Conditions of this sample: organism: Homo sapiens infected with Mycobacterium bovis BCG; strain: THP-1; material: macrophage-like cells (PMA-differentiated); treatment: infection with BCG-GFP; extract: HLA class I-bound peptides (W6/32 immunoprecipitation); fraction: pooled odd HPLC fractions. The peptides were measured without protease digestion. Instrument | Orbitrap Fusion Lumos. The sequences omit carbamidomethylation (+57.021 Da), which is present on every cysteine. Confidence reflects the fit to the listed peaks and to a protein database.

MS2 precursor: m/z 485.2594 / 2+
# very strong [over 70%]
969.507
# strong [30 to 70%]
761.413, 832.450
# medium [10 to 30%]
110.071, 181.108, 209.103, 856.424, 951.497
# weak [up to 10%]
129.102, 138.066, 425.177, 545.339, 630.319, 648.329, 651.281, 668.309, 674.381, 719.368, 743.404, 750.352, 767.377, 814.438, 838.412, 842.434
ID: HASESRVAL - confident, 99%
Monoisotopic mass: 968.5039 Da | Precursor error: +0.3 ppm | Matched intensity: 89% | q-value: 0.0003 | Measured neutral mass: 968.504 Da | Residues the ladder does not order: S5-R6
Ion assignments: 969.51 (parent) | 832.45 (y8) | 761.41 (y7) | 110.07 (H immonium) | 209.10 (b2) | 181.11 (a2) | 545.34 (y5) | 838.41 (b8) | 674.38 (y6) | 668.31 (b6) | 743.40 (y7-H2O) | 814.44 (y8-H2O) | 651.28 (b6-NH3) | 767.38 (b7) | 750.35 (b7-NH3) | 425.18 (b4)